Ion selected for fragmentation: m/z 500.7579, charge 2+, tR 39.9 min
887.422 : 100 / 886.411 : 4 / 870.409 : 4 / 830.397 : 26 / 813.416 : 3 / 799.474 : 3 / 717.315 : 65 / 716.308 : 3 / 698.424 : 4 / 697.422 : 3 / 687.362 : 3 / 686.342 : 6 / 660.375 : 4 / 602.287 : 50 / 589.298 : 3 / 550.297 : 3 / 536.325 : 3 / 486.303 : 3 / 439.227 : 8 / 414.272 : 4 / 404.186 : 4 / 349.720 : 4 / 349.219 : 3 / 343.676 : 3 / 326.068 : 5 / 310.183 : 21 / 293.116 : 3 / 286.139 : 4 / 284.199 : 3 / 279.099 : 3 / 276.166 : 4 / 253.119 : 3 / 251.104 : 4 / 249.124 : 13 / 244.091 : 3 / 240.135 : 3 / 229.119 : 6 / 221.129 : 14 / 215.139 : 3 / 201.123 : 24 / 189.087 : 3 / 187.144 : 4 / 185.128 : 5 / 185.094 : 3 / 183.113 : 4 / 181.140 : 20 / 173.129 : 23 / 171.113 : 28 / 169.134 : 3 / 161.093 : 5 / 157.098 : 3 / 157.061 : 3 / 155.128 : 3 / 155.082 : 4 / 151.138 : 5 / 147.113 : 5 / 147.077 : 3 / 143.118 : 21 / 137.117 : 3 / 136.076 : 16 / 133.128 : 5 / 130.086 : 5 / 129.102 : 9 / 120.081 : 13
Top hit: LGLDYEER(+6.02) (near certain)
Elemental formula: C37[13C]6H67N11O16; Taxon: Homo sapiens; Measured neutral mass: 999.501 Da; Order not fixed by the main ion series: none
Marked peaks: {"y1": 181.140, "y2": 310.183, "y3": 439.227, "y4": 602.287, "y5": 717.315, "y6": 830.397, "y7": 887.422, "b2": 171.113, "b3": 284.199, "y7-NH3": 870.409, "a2": 143.118, "int. LD-CO": 201.123, "int. LD": 229.119, "int. DY-CO": 251.104, "int. DY": 279.099, "int. GLD": 286.139, "int. YE": 293.116, "Y immonium": 136.076}

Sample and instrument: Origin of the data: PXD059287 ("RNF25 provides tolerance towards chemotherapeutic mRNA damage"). Taxonomy: Homo sapiens. Protein digestion was performed with trypsin. Note that the data were acquired on Q Exactive Plus with HCD fragmentation.